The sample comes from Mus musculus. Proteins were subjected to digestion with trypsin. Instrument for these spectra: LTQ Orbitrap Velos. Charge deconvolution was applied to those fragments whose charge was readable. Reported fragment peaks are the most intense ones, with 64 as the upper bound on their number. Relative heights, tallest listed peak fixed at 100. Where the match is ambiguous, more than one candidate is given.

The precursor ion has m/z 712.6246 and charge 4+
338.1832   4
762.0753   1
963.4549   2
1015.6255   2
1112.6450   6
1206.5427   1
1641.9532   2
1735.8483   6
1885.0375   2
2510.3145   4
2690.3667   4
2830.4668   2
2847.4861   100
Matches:
1. [TMT6plex]-VVHLYRN[Deamidated]GK[TMT6plex]DQDAEQAPEYR 0.85
PTMs: a TMT 6/10/11-plex tag on the N-terminus, deamidation on N7 and a TMT 6/10/11-plex tag on K9 | Molecular formula: C119[13C]8H197N33[15N]2O39 | Calculated monoisotopic mass: 2846.4717 Da | Source protein: Myelin-oligodendrocyte glycoprotein (Mog, Q61885) | Organism: Mus musculus | Observed mass: 2846.469 Da | Stretches of unproven order: V1-N7, G8-D10, Q11-D12, A13-A16, P17-E18, Y19-R20
Peak annotations:
338.1832   4 "y2"
762.0753   1 "b16+++"
963.4549   2 "y8"
1015.6255   2 "unassigned"
1112.6450   6 "b7"
1206.5427   1 "y10"
1641.9532   2 "b10"
1735.8483   6 "y13"
1885.0375   2 "b12"
2510.3145   4 "b18"
2690.3667   4 "unassigned"
2830.4668   2 "unassigned"
2847.4861   100 "precursor"